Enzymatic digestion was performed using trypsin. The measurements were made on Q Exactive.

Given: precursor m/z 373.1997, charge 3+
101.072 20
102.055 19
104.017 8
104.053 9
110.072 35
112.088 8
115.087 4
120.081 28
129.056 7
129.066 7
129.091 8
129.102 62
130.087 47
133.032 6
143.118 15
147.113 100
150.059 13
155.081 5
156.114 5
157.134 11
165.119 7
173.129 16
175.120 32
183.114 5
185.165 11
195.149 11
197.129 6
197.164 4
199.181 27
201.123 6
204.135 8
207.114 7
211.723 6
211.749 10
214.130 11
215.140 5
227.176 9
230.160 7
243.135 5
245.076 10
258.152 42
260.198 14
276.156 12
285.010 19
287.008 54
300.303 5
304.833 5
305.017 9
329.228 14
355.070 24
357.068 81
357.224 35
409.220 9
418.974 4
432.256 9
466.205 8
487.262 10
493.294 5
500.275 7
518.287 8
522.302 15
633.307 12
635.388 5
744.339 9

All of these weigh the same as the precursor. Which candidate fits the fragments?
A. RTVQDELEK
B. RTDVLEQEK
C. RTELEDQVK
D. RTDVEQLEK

RTVQDELEK, listed as A.

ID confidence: firm
Peak identities: 147.113 [y1], 129.102 [y1-H2O], 130.087 [y1-NH3], 258.152 [b2], 357.224 [b3], 101.072 [immonium Q], 102.055 [immonium E], 329.228 [a3], 276.156 [y2], 633.307 [y5], 744.339 [y6-NH3], 112.088 [immonium R-NH3], 518.287 [y4], 230.160 [a2], 500.275 [y4-H2O]